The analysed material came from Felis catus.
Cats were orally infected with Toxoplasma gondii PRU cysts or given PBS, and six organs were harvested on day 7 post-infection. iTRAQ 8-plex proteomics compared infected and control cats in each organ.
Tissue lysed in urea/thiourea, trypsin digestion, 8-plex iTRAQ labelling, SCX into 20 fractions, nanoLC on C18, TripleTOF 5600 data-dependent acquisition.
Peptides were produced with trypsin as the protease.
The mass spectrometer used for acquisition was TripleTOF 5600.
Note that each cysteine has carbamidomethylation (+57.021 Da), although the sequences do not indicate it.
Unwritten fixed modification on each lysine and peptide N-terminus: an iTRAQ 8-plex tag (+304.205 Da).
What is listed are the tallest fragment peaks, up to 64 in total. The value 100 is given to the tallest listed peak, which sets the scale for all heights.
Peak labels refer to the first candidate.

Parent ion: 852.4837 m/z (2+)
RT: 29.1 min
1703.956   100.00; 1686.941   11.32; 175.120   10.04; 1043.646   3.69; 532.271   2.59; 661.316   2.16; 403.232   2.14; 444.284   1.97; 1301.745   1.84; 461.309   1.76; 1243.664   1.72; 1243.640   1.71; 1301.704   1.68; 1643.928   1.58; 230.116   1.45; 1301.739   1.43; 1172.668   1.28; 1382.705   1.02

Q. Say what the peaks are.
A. [(175.120, "y1 +R"), (403.232, "y3 +LD"), (532.271, "y4 +E"), (661.316, "y5 +E"), (1243.664, "y10"), (461.309, "b1 +R"), (1043.646, "b6"), (1301.739, "b8 +EE"), (1703.956, "p")]

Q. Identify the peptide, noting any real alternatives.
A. {"RIQLVEEELDR": 0.99}